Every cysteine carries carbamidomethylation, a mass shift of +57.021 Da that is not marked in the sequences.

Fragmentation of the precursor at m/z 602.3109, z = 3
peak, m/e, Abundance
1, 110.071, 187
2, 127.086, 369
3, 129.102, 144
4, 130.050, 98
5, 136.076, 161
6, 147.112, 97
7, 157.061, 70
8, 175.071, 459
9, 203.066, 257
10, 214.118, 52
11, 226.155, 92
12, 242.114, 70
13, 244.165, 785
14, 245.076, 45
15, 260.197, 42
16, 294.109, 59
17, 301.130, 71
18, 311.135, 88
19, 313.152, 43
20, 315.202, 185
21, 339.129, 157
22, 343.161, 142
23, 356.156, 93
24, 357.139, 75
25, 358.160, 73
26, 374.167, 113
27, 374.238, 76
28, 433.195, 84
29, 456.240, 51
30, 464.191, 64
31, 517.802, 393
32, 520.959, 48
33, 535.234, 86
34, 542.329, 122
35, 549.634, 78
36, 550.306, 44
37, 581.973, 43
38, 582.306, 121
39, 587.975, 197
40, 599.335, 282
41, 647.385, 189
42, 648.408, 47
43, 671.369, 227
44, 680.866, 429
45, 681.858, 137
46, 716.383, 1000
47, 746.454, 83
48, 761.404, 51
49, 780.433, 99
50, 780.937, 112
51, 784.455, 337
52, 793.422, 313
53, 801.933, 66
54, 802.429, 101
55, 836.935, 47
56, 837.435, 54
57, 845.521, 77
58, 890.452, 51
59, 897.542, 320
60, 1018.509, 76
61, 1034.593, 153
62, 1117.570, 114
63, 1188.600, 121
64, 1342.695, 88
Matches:
#1 DSK[Carbamyl]AYYHLLEQVAPK: 90%
Monoisotopic mass: 1803.9155 Da
Intensity explained: 66%
Bonds covered: 12 of 14
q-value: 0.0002
Residues the ladder does not order: D1-S2, Q11-V12
Assignments: 147.112 y1, 244.165 y2, 315.202 y3, 542.329 y5, 671.369 y6, 784.455 y7, 897.542 y8, 1034.593 y9, 517.802 y9++, 599.335 y10++, 680.866 y11++, 716.383 y12++, 801.933 y13++, 203.066 b2, 374.167 b3, 129.102 y1-H2O, 226.155 y2-H2O, 793.422 y13-NH3++, 836.935 y14-NH3++, 356.156 b3-H2O, 357.139 b3-NH3, 175.071 a2, 301.130 int(YH), 464.191 int(YYH), 110.071 imm. H, 136.076 imm. Y, 802.429 y13++ M+1, 837.435 y14-NH3++ M+1

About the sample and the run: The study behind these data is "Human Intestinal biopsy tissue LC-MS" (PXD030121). This one is from Homo sapiens. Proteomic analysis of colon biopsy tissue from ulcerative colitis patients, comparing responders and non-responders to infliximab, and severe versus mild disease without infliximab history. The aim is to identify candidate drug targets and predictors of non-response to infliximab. The sample: material: colon biopsy tissue; clinical group: severe ulcerative colitis; treatment: none (no infliximab history). Proteins were proteolysed with trypsin. Setup: Orbitrap Exploris 480, HCD.